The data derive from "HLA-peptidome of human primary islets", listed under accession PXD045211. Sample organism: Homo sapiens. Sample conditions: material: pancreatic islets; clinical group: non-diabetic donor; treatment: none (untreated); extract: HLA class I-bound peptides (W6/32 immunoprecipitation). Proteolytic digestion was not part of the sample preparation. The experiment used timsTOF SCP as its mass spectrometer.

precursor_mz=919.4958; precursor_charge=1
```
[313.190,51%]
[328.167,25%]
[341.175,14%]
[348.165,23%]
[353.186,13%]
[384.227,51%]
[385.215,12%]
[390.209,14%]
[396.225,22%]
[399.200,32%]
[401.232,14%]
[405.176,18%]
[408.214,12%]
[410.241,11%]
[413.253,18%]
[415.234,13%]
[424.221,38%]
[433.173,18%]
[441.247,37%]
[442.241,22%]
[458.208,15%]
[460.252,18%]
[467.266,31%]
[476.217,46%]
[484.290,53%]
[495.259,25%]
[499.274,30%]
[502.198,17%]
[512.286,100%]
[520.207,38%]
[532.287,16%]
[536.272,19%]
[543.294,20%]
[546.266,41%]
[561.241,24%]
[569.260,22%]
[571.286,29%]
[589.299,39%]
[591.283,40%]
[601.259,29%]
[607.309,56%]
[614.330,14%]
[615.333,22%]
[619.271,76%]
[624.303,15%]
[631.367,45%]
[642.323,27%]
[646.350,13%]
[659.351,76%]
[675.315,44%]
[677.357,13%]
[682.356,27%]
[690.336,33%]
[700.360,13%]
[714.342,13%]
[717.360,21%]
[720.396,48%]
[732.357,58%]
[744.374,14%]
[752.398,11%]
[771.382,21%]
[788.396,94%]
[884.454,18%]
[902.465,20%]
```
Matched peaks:
313.190: b3
384.227: b4
390.209: y3-H2O
408.214: y3
413.253: a5
424.221: b5-NH3
441.247: b5
484.290: a6
495.259: b6-NH3
512.286: b6
536.272: y5
589.299: y6-H2O
607.309: y6
631.367: a7
642.323: b7-NH3
659.351: b7
720.396: y7
788.396: b8
902.465: p-NH3
Best hit: AQIAGAFEI (prob. 99%)
Calculated mass: 918.4811 Da; Precursor error: +8.1 ppm; Bond coverage: 7 of 8; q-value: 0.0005; From protein: PDZ domain-containing protein GIPC2 (GIPC2, Q8TF65); Stretches of unproven order: A1-Q2
Probable second peptide in the scan: SPYGDVIGL/1 at m/z 920.48, with b4 405.176, b5 520.207, b6 619.271, b7 732.357